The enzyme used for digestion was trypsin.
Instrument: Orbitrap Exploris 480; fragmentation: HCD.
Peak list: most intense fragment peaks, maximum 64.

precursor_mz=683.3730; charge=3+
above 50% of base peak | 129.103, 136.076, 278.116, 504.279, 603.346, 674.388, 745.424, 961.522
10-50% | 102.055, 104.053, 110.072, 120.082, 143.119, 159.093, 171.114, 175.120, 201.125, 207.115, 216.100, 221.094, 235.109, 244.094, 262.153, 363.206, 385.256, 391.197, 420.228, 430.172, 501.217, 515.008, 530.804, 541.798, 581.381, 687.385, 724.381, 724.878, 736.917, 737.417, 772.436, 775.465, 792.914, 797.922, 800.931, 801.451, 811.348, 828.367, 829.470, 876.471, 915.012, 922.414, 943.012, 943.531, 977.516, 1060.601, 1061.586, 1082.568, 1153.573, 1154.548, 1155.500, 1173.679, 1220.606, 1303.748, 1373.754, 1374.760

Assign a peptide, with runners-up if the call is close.
YGGLGGAVAEIVGEGHPVPLR
ID confidence: 0.99

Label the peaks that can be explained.
102.055 imm(E) | 110.072 imm(H) | 136.076 imm(Y) | 175.120 y1 | 221.094 b2 | 278.116 b3 | 363.206 a4 | 385.256 y3 | 391.197 b4 | 530.804 y10++ | 581.381 y5 | 687.385 y13++ | 736.917 y14++ | 737.417 y14++ isotope | 772.436 y15++ | 775.465 y7 | 800.931 y16++ | 829.470 y17++ | 943.012 y20++ | 943.531 y9-H2O | 961.522 y9 | 1060.601 y10 | 1173.679 y11 | 1373.754 y13 | 1374.760 y13 isotope
Probably mixed in: NEWANNVGGETMAAVIESR (3+), giving 244.094 b2 | 262.153 y2 | 430.172 b3 | 504.279 y4 | 603.346 y5 | 674.388 y6 | 745.424 y7 | 828.367 b7 | 876.471 y8 | 977.516 y9 | 1220.606 y12